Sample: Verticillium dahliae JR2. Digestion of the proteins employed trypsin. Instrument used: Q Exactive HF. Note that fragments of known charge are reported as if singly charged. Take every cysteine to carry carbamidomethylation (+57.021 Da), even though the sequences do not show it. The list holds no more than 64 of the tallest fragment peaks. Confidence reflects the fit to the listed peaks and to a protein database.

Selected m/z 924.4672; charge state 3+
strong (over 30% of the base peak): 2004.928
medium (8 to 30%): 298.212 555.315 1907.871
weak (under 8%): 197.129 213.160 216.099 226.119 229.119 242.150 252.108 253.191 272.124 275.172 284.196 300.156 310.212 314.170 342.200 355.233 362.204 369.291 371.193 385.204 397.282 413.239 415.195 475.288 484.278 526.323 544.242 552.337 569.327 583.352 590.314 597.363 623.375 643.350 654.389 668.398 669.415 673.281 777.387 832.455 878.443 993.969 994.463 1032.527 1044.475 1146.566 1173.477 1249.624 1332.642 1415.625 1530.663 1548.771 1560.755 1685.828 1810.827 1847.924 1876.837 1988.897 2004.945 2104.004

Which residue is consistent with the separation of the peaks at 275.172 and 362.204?
Spacing 87.032 -> serine (S), residue mass 87.032.

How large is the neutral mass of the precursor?
2770.380 Da, obtained as 3 × (m/z − 1.00728).

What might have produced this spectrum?
LALVEAAVPPGYEEWNAENKDLSQK [confident]

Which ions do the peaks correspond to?
int(VP) = 197.13, int(LV) = 213.16, int(SQ) = 216.10, int(VE) = 229.12, int(AAV) = 242.15, int(EAA) = 272.12, y2 = 275.17, int(ALV) = 284.20, b3 = 298.21, int(VEA) = 300.16, int(LVE) = 342.20, y3 = 362.20, int(VEAA) = 371.19, b4 = 397.28, int(ALVE) = 413.24, int(PPGY) = 415.20, y4 = 475.29, b5 = 526.32, int(PPGYE) = 544.24, y5 = 590.31, b6 = 597.36, b7 = 668.40, int(PPGYEE) = 673.28, y7 = 832.46, y17-H2O 2+ = 993.97, y17-NH3 2+ = 994.46, y9 = 1032.53, y10 = 1146.57, y11 = 1332.64, y15 = 1810.83, y16 = 1907.87, y17 = 2004.93, y18 = 2104.00

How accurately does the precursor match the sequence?
The calculated m/z is 924.4677, so the error is -0.6 ppm.

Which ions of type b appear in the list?
b3, b4, b5, b6 and b7.

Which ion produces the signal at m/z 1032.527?
m/z 1032.527 is labelled y9, which refers to the last 9 residues (AENKDLSQK), charge 1+.